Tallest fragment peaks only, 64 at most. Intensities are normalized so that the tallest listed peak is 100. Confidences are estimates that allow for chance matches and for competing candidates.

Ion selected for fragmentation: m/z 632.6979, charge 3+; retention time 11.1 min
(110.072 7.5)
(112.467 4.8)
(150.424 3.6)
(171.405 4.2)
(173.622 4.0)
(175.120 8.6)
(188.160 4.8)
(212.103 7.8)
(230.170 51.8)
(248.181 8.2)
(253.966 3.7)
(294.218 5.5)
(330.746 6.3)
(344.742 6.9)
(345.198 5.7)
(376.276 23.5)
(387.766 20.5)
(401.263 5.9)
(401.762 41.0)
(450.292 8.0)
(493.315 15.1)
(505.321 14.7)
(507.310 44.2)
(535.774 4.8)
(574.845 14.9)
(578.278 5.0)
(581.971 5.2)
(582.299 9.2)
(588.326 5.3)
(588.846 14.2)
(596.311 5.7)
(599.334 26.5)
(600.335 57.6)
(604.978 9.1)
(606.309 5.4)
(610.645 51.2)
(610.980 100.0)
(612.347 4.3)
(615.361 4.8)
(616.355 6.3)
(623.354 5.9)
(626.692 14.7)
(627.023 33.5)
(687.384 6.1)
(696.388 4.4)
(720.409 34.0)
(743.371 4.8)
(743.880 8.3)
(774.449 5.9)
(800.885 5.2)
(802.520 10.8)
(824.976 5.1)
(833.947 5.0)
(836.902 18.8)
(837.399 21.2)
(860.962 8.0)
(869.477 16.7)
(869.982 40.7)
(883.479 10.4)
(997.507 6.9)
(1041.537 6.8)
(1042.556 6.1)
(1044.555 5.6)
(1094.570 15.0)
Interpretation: [+229.1629]-K[+229.1629]TNPNYSQEK[+229.1629]
P(correct): 99%
Modified residues: a TMT 6/10/11-plex tag on the N-terminus, a TMT 6/10/11-plex tag on K1 and a TMT 6/10/11-plex tag on K10; Formula: C75[13C]12H141N18[15N]3O25; Theoretical neutral mass: 1895.0721 Da; Explained intensity: 39%; Bonds covered: 8 of 9; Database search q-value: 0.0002; Source protein: Elongation factor for RNA polymerase II (ELL, Q5ZLS5); Protein positions: 576-585; Neutral mass: 1895.072 Da
Fragment ions:
(110.072 7.5) none
(112.467 4.8) none
(150.424 3.6) none
(171.405 4.2) none
(173.622 4.0) none
(175.120 8.6) none
(188.160 4.8) none
(212.103 7.8) none
(230.170 51.8) intact tag
(248.181 8.2) none
(253.966 3.7) none
(294.218 5.5) b1++
(330.746 6.3) none
(344.742 6.9) b2++
(345.198 5.7) none
(376.276 23.5) y1+
(387.766 20.5) none
(401.263 5.9) none
(401.762 41.0) b3++
(450.292 8.0) b4++
(493.315 15.1) none
(505.321 14.7) y2+
(507.310 44.2) b5++
(535.774 4.8) none
(574.845 14.9) none
(578.278 5.0) none
(581.971 5.2) none
(582.299 9.2) none
(588.326 5.3) none
(588.846 14.2) b6++
(596.311 5.7) none
(599.334 26.5) none
(600.335 57.6) none
(604.978 9.1) none
(606.309 5.4) none
(610.645 51.2) none
(610.980 100.0) none
(612.347 4.3) none
(615.361 4.8) y3-H2O+
(616.355 6.3) y3-NH3+
(623.354 5.9) b7-H2O++
(626.692 14.7) precursor-H2O+++
(627.023 33.5) precursor-NH3+++
(687.384 6.1) b8-H2O++
(696.388 4.4) b8++
(720.409 34.0) y4+
(743.371 4.8) none
(743.880 8.3) none
(774.449 5.9) none
(800.885 5.2) none
(802.520 10.8) b3+
(824.976 5.1) none
(833.947 5.0) none
(836.902 18.8) none
(837.399 21.2) none
(860.962 8.0) none
(869.477 16.7) none
(869.982 40.7) none
(883.479 10.4) y5+
(997.507 6.9) y6+
(1041.537 6.8) none
(1042.556 6.1) none
(1044.555 5.6) none
(1094.570 15.0) y7+

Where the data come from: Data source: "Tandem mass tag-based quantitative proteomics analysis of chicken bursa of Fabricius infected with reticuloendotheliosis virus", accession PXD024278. Organism of origin: Gallus gallus. Enzyme used for proteolysis: trypsin. Fragmentation: HCD; instrument: Q Exactive Plus.